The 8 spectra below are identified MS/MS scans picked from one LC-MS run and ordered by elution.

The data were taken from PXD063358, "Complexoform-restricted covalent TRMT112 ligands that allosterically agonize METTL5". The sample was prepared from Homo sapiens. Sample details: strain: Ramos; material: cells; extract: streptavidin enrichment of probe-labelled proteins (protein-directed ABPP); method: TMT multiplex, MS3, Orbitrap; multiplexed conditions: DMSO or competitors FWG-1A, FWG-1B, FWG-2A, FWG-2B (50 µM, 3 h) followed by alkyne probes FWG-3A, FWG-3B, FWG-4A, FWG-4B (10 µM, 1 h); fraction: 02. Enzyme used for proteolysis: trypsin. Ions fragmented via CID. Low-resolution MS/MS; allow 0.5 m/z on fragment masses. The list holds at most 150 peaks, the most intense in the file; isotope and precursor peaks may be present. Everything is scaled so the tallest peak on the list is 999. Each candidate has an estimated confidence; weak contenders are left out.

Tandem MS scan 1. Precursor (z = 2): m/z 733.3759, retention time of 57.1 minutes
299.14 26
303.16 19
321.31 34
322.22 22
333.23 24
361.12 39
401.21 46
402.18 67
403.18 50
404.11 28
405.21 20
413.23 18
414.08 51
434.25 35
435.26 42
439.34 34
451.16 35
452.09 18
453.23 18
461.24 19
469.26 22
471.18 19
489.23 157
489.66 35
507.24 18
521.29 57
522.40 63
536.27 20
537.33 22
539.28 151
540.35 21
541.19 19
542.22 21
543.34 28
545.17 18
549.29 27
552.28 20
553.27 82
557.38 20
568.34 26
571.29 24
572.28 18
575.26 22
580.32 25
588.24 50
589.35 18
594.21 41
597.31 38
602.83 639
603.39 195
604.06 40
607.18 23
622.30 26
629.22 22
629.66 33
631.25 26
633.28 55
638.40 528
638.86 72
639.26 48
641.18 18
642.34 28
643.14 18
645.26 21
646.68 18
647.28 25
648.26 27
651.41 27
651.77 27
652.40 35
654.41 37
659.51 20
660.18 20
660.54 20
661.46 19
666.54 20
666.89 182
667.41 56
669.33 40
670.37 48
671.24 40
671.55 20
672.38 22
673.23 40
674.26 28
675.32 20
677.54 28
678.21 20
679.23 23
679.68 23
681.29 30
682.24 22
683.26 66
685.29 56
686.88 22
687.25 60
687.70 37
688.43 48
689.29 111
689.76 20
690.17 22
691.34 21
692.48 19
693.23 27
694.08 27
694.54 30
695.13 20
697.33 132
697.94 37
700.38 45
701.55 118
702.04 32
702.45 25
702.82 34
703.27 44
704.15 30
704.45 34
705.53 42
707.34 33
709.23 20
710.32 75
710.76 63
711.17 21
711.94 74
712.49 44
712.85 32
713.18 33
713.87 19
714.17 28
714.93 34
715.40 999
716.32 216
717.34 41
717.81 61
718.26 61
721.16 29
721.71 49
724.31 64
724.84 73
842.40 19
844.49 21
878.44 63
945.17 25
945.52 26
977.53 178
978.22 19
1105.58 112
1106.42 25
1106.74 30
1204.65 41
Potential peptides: {"[+304.2071]-ESTGAQVQVAGD": "very likely"}
Matched intensity: 13%; Measured neutral mass: 1464.737 Da
Explained peaks:
ion	m/z
y4	361.12
y5	489.23
y7	716.32
y9	844.49
y10	945.52
b1	434.25
b2	521.29
b3	622.30
b6	878.44
b7	977.53
b8	1105.58
b9	1204.65
y6-NH3	571.29
y7 isotope	717.34
b8 isotope	1106.42

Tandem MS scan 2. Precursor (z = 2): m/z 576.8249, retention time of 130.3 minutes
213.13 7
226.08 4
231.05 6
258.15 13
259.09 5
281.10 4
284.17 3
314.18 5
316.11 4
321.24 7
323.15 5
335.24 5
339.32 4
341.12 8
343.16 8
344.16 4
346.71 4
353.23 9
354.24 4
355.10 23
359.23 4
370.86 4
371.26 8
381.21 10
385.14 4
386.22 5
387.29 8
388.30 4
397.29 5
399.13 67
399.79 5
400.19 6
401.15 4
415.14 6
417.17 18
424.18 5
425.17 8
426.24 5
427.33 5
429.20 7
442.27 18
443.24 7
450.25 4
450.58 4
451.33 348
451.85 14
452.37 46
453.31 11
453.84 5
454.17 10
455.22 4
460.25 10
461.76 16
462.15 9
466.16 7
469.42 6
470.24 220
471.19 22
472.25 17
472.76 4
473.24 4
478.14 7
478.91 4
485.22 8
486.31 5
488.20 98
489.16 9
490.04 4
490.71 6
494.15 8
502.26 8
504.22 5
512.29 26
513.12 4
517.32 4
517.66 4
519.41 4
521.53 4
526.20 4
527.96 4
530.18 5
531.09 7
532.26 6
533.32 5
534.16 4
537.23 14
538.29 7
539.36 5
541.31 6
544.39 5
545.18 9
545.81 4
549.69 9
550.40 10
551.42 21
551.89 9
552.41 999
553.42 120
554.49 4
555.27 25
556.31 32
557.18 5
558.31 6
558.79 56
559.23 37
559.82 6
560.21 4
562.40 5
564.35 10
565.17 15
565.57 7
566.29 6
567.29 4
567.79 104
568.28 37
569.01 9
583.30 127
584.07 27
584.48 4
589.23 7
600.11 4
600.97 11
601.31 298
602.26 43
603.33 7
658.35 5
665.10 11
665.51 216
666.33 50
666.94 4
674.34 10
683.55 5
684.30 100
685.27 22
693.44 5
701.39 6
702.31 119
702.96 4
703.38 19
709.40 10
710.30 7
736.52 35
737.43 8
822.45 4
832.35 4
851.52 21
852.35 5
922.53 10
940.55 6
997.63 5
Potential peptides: {"ETADAITK[+304.2071]": "near certain"}
Matched intensity: 74%; Species: Homo sapiens; Measured neutral mass: 1151.635 Da
Explained peaks:
ion	m/z
y1	451.33
y2	552.41
y3	665.51
y4	736.52
y5	851.52
y7^2	512.29
b5	488.20
b6	601.31
b7	702.31
b4-H2O	399.13
b5-H2O	470.24
b6-H2O	583.30
b7-H2O	684.30
precursor-H2O^2	567.79
b5-H2O isotope	471.19
b5 isotope	489.16
y2 isotope	553.42
b6 isotope	602.26
y3 isotope	666.33
b7-H2O isotope	685.27
y4 isotope	737.43
y5 isotope	852.35

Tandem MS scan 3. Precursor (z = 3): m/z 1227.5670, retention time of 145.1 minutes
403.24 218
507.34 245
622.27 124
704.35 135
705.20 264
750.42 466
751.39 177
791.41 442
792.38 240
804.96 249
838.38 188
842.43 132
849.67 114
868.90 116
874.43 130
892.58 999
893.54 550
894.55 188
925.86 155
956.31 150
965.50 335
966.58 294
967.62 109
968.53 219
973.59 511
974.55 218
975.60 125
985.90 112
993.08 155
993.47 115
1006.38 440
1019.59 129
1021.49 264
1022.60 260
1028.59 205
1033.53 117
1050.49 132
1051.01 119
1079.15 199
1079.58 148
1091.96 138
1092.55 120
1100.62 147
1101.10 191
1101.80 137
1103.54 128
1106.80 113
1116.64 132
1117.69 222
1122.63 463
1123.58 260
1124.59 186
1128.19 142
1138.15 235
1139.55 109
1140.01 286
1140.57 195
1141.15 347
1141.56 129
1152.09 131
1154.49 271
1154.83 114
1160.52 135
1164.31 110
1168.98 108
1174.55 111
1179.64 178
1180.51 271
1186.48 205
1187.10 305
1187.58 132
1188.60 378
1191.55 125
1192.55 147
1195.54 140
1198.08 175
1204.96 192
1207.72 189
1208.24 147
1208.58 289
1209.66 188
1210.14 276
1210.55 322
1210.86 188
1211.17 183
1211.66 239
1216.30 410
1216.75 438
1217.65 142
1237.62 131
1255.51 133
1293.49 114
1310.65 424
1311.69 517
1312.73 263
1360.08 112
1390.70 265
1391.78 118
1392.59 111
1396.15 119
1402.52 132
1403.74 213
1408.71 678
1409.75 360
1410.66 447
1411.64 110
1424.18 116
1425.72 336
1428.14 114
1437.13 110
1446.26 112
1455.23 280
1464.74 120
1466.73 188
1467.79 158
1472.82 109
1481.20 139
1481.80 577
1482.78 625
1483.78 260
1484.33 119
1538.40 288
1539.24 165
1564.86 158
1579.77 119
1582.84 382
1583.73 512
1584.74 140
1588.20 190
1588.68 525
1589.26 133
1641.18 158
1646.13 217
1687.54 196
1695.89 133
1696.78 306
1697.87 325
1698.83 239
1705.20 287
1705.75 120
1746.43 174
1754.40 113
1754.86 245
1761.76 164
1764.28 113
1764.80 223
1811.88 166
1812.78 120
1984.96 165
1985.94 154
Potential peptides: {"SDNESK[+304.2071]NETVSSNSSNNTGNSTTETSSTLEVR": "very likely"}
Matched intensity: 26%; Species: Homo sapiens; Measured neutral mass: 3679.679 Da
Explained peaks:
ion	m/z
y3	403.24
y7	791.41
y8	892.58
y9	1021.49
y10	1122.63
y12	1310.65
y14	1481.80
b6	965.50
b7	1079.58
b8	1208.58
b10	1408.71
b18^2	1100.62
y14-NH3	1464.74
b10-H2O	1390.70
y19^2 or b16^2	993.08
y15 or b12	1582.84
y16 or b13	1696.78
y19 or b16	1984.96
y7 isotope	792.38
y8 isotope	893.54
y10 isotope	1123.58
b8 isotope	1209.66
b10-H2O isotope	1391.78
b10 isotope	1409.75
y14 isotope	1482.78

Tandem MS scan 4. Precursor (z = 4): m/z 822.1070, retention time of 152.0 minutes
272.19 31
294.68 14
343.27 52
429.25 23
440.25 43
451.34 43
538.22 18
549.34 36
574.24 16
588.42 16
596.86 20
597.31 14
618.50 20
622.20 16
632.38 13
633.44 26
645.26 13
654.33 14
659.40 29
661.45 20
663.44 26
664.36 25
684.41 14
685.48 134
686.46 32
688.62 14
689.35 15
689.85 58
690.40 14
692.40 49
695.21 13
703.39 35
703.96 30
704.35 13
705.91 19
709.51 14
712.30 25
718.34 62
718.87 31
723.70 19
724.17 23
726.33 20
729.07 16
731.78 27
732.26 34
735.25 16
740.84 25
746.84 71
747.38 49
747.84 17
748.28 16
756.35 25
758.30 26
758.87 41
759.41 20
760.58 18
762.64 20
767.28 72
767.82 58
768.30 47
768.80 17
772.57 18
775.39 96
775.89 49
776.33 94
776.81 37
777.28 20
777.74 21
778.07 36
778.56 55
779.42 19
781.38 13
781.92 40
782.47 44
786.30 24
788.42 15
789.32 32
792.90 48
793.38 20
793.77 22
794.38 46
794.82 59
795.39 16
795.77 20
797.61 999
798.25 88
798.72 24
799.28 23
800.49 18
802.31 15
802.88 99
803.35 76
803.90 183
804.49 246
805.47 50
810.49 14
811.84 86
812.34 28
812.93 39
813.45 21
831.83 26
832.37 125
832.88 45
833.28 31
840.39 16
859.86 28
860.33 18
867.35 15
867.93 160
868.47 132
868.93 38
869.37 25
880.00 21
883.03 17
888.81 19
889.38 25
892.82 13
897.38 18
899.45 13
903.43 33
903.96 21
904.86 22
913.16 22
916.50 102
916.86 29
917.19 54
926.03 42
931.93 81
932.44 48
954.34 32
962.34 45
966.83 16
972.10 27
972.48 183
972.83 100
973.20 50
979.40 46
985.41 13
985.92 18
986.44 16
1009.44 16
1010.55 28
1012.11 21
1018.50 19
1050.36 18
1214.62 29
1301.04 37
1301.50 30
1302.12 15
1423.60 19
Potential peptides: {"TDNAGDQHGGGGGGGGGAGAAGGGGGGENYDDPHK[+304.2071]": "near certain"}
Matched intensity: 31%; Species: Homo sapiens; Measured neutral mass: 3284.399 Da
Explained peaks:
ion	m/z
y1	451.34
y3	685.48
y12^2	775.39
y13^2	803.90
y14^2	832.37
y15^2	867.93
y17^2	931.93
y26^3	797.61
b21^2	811.84
y4-H2O	782.47
b21-H2O^2	802.88
y3 isotope	686.46

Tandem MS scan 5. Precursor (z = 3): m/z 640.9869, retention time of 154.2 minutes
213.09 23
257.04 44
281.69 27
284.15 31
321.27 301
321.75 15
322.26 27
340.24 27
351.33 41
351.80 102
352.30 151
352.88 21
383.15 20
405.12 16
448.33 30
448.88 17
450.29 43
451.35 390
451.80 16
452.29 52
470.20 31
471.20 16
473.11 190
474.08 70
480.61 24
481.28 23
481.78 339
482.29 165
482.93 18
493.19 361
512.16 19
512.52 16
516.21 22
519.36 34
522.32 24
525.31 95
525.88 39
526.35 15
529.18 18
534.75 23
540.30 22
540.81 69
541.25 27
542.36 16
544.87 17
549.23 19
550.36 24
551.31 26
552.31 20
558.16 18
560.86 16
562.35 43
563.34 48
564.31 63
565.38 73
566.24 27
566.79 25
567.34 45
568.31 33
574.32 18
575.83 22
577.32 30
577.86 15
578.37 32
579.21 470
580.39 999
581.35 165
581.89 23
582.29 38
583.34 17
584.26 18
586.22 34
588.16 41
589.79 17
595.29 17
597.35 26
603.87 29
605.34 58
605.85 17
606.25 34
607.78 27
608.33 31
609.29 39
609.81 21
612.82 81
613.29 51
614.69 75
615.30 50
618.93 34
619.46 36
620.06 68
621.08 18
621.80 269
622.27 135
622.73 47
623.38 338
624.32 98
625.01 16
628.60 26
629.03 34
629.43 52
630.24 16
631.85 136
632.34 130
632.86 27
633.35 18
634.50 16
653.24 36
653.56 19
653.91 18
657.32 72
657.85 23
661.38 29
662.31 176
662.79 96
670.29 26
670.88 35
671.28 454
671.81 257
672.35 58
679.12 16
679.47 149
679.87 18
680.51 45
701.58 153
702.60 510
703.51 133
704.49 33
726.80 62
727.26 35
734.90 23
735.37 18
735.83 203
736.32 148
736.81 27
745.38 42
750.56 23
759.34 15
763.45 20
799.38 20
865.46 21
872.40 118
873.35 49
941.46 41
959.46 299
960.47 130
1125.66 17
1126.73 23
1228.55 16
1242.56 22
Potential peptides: {"SSGHSSSELSPDAVEK[+304.2071]": "very likely"}
Matched intensity: 35%; Species: Homo sapiens; Measured neutral mass: 1919.939 Da
Explained peaks:
ion	m/z
y1	451.35
y2	580.39
y3	679.47
y4	750.56
y6^2	481.78
b9	872.40
b10	959.46
b13	1242.56
b13^2	621.80
b14^2	671.28
b15^2	735.83
b13-H2O^2	612.82
b6-H2O or y7^2	525.31
b14-H2O^2 or y3-NH3	662.31
y2 isotope	581.35
b9 isotope	873.35
b10 isotope	960.47

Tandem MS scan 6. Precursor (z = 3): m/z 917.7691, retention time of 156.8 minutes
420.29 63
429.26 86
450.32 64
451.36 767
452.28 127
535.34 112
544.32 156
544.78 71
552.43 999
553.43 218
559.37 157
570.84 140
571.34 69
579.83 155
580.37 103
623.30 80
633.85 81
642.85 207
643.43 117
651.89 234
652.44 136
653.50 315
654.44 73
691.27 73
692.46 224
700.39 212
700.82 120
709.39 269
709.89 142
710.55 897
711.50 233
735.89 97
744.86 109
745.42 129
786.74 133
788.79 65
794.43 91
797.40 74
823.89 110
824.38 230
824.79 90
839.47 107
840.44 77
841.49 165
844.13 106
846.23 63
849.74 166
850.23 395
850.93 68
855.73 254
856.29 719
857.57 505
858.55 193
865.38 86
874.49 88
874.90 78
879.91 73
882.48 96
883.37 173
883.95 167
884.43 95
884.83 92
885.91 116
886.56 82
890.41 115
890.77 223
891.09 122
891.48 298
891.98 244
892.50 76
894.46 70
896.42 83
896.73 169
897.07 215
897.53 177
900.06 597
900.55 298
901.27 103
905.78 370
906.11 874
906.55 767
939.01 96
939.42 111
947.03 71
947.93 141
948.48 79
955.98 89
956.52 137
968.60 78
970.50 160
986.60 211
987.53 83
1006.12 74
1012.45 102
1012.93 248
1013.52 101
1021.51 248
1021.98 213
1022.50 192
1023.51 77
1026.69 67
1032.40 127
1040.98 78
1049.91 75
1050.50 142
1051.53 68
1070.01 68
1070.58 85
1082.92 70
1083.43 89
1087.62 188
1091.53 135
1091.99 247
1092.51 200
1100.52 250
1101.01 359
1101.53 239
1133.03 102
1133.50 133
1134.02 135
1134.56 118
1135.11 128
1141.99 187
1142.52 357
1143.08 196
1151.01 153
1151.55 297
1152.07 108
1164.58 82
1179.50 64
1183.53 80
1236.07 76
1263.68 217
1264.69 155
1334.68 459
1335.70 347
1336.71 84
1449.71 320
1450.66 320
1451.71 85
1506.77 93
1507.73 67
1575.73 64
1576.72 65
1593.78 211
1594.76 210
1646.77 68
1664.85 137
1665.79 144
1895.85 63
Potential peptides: {"DAPSLEEVEGHVADGSATEM[+15.9949]GTTK[+304.2071]": "near certain"}
Matched intensity: 42%; Species: Homo sapiens; Measured neutral mass: 2750.285 Da
Explained peaks:
ion	m/z
y1	451.36
y2	552.43
y3	653.50
y4	710.55
y5	857.57
y6	986.60
y7	1087.62
y7^2	544.32
y8^2	579.83
y10^2	651.89
y11^2	709.39
y15^2	891.48
y16^2	955.98
y18^2	1070.01
b8	841.49
b9	970.50
b11	1164.58
b12	1263.68
b13	1334.68
b14	1449.71
b15	1506.77
b16	1593.78
b16^2	797.40
b17	1664.85
b18^2	883.37
b19^2	947.93
b20^2	1021.51
b21^2	1049.91
b22^2	1100.52
b23^2	1151.01
y4-H2O	692.46
y5-H2O	839.47
y6-H2O	968.60
y16-H2O^2	947.03
b16-H2O	1575.73
b17-H2O	1646.77
b19-H2O^2	939.01
b21-H2O^2	1040.98
b22-H2O^2	1091.53
y12^2 or b15-H2O^2	744.86
y1 isotope	452.28
y2 isotope	553.43
y3 isotope	654.44
y4 isotope	711.50
y5 isotope	858.55
y6 isotope	987.53
b12 isotope	1264.69
b13 isotope	1335.70
b14 isotope	1450.66
b15 isotope	1507.73
b16-H2O isotope	1576.72
b16 isotope	1594.76
b17 isotope	1665.79

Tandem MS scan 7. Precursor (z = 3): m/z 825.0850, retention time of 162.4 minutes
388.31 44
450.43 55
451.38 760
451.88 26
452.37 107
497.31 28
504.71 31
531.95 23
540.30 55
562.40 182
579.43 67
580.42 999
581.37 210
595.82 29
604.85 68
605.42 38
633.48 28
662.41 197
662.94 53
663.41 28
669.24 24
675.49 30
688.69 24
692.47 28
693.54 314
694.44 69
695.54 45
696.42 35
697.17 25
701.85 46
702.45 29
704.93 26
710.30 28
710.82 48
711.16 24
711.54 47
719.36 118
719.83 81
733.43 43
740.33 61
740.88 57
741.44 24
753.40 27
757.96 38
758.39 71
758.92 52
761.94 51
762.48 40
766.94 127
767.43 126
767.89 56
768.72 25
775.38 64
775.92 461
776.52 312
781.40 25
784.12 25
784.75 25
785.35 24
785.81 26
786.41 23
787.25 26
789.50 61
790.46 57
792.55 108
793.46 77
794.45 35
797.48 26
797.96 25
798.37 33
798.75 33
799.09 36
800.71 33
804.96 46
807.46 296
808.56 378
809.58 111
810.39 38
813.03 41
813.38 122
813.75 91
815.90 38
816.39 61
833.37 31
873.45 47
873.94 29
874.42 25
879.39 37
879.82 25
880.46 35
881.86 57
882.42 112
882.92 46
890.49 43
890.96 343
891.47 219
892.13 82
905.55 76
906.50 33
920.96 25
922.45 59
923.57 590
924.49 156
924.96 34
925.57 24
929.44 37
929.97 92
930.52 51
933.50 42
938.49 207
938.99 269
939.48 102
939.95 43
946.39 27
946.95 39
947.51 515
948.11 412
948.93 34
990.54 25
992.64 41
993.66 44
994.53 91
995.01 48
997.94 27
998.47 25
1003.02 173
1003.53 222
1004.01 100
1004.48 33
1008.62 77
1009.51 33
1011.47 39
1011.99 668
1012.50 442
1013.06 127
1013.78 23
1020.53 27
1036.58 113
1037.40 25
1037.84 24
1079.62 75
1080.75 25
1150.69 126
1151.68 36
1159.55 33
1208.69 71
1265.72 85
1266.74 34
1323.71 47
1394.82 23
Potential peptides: {"K[+304.2071]ETESEAEDNLDDLEK[+304.2071]": "very likely", "[+304.2071]-KETESEAEDNLDDLEK[+304.2071]": "long shot"}
Matched intensity: 51%; Species: Homo sapiens; Measured neutral mass: 2472.233 Da
Explained peaks, assuming the first:
ion	m/z
y1	451.38
y2	580.42
y3	693.54
y4	808.56
y5	923.57
y6	1036.58
y7	1150.69
y8	1265.72
y9	1394.82
b2	562.40
b4	792.55
b6	1008.62
b7	1079.62
b8	1208.69
b9	1323.71
b9^2	662.41
b10^2	719.36
b11^2	775.92
b13^2	890.96
b14^2	947.51
b15^2	1011.99
y3-H2O	675.49
b11-H2O^2	766.94
b14-H2O^2	938.49
b15-H2O^2	1003.02
y2 isotope	581.37
y3 isotope	694.44
y4 isotope	809.58
y5 isotope	924.49
b6 isotope	1009.51
y6 isotope	1037.40
b7 isotope	1080.75
y7 isotope	1151.68
y8 isotope	1266.74

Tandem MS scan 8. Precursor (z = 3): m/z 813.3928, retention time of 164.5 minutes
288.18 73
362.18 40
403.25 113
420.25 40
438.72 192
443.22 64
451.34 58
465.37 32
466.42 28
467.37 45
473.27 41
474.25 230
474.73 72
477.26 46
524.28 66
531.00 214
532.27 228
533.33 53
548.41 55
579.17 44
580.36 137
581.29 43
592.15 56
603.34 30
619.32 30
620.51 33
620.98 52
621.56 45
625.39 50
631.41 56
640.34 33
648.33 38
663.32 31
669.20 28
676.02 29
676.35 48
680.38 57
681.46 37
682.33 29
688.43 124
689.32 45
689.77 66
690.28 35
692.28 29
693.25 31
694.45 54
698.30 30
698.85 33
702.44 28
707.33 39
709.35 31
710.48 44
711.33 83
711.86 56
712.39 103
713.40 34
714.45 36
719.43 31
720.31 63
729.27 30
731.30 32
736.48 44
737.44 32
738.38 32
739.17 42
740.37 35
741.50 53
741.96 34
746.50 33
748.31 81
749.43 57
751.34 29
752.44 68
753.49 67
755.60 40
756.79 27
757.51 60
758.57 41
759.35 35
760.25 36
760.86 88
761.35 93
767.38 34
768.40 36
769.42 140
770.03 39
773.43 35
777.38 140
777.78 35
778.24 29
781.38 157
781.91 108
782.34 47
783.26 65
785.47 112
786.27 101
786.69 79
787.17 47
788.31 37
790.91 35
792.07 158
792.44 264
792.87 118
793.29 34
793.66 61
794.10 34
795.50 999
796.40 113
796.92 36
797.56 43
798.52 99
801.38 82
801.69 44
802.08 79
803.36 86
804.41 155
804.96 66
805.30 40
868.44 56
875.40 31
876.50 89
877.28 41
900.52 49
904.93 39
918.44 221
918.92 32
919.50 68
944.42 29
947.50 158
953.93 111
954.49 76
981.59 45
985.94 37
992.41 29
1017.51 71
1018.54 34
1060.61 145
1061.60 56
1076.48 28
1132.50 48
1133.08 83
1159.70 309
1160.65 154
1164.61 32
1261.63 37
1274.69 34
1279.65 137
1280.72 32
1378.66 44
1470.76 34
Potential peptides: {"[+304.2071]-DQQEAALVDM[+15.9949]VN[+0.9840]DGVEDLR": "near certain"}
Matched intensity: 34%; Species: Homo sapiens; Measured neutral mass: 2437.157 Da
Explained peaks:
ion	m/z
y2	288.18
y3	403.25
y4	532.27
y5	631.41
y6	688.43
y7	803.36
y8	918.44
y9	1017.51
y10	1164.61
y11	1279.65
y11^2	640.34
y12	1378.66
y14^2	781.91
b1	420.25
b2	548.41
b3	676.35
b5	876.50
b5^2	438.72
b6	947.50
b6^2	474.25
b7	1060.61
b7^2	531.00
b8	1159.70
b8^2	580.36
b9	1274.69
b10^2	711.33
b11^2	761.35
b15^2	953.93
y7-H2O	785.47
y4 isotope	533.33
y6 isotope	689.32
b7 isotope	1061.60
b8 isotope	1160.65
y11 isotope	1280.72